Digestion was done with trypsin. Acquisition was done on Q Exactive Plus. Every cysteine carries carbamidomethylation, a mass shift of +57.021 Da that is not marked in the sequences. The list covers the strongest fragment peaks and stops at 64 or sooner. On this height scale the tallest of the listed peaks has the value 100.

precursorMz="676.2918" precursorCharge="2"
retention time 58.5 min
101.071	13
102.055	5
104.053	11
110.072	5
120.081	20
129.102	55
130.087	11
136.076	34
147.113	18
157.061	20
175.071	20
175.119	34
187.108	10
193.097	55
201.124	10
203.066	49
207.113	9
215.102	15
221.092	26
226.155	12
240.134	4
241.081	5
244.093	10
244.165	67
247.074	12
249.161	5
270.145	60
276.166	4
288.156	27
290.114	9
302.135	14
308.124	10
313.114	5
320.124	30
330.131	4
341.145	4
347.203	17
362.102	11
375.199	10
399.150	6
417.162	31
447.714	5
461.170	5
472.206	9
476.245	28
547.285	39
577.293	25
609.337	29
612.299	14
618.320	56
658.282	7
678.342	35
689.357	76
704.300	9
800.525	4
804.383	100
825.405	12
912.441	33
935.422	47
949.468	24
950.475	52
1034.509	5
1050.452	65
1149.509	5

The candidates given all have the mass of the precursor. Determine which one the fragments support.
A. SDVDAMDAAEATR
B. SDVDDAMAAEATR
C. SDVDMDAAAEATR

C

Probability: 0.99
Annotation: immonium E = 102.055 | immonium M = 104.053 | a2 = 175.071 | y1 = 175.119 | int DV-CO = 187.108 | b2 = 203.066 | int DV = 215.102 | int DM = 247.074 | y2 = 276.166 | b3 = 302.135 | int DVD = 330.131 | y3 = 347.203 | int DMD = 362.102 | b4-H2O = 399.150 | b4 = 417.162 | int DVDM = 461.170 | y4 = 476.245 | y5 = 547.285 | y6 = 618.320 | y7 = 689.357 | y8 = 804.383 | y9 = 935.422 | y10 = 1050.452 | y11 = 1149.509